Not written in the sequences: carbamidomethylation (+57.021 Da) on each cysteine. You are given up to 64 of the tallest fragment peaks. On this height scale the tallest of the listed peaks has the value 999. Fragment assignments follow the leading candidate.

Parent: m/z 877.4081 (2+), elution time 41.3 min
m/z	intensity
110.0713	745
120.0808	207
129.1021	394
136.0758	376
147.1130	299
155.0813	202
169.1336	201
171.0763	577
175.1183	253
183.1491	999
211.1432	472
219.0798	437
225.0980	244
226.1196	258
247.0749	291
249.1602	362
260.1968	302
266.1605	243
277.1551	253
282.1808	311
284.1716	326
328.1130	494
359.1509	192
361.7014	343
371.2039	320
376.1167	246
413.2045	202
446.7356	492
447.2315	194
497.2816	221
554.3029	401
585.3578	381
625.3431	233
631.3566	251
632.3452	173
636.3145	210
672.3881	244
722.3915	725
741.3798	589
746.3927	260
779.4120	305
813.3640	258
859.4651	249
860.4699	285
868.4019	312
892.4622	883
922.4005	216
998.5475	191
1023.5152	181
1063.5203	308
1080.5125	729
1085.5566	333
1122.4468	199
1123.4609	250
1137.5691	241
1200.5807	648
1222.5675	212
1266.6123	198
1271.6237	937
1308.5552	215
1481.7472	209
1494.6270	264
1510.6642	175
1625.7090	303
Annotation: imm(H) 110.0713; imm(F) 120.0808; y1-H2O 129.1021; imm(Y) 136.0758; y1 147.1130; b2-H2O 226.1196; y2-H2O 266.1605; y2 284.1716; b3 359.1509; y3 371.2039; y5 631.3566; y6 746.3927; y13++ 813.3640; y7 859.4651; p-H2O++ 868.4019; b9 1123.4609; y9 1137.5691; y10 1266.6123; y12 1510.6642; y13 1625.7090
First choice: KDDEEN(deam)YLDLFSHK
Estimated confidence: 30%

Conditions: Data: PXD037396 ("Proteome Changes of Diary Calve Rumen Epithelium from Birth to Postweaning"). Species: Bos taurus. Experimental condition: strain: Holstein; material: rumen epithelium. Cleaved with trypsin. How were the spectra acquired? On Q Exactive HF, using HCD.